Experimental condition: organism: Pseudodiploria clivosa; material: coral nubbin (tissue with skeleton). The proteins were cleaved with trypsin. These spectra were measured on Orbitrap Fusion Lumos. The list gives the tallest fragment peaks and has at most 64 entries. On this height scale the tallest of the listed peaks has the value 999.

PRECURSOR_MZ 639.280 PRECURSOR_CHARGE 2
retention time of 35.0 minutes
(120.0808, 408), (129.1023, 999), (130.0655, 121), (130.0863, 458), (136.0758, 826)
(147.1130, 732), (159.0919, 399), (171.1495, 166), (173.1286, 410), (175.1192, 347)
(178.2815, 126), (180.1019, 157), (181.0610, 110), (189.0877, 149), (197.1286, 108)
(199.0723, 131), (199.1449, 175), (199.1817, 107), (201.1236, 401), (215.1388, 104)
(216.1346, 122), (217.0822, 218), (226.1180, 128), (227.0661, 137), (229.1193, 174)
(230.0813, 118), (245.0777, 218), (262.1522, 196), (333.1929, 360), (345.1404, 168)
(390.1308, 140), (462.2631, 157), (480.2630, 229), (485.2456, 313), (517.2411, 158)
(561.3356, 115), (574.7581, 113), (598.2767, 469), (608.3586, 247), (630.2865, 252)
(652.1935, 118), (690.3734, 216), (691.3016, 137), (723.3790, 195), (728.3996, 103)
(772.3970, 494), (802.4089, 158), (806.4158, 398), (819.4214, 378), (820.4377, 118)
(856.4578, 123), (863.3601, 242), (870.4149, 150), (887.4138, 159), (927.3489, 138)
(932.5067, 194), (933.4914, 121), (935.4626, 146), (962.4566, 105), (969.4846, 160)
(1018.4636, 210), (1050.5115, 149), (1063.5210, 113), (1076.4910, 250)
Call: DEYM(ox)DKFWK 80% or EDYM(ox)DKFWK 15%
Measured neutral mass: 1276.545 Da
Identified fragments for the first candidate:
120.0808,imm F
129.1023,y1-H2O
130.0863,y1-NH3
136.0758,imm Y
147.1130,y1
159.0919,imm W
217.0822,a2
227.0661,b2-H2O
245.0777,b2
333.1929,y2
390.1308,b3-H2O
480.2630,y3
485.2456,y7-CH4SO 2+
517.2411,y7 2+
608.3586,y4
652.1935,b5-H2O
723.3790,y5
806.4158,y6-CH4SO
870.4149,y6
927.3489,b7-H2O
969.4846,y7-CH4SO